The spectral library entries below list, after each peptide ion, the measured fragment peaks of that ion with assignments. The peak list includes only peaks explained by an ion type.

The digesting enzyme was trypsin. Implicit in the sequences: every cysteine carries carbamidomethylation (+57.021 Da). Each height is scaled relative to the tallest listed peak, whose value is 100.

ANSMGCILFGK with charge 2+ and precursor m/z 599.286
255.105 7 b3-H2O
273.115 9 b3
331.139 11 int(GCI)
351.198 22 y3
404.160 5 b4
444.150 5 b5-NH3
444.220 17 int(GCIL)
463.228 7 y8 2+
464.282 32 y4
554.763 9 y10-H2O 2+
577.363 22 y5
737.392 20 y6
794.419 100 y7
925.464 19 y8
994.477 8 y9-H2O
1012.492 39 y9
Conf.: 99%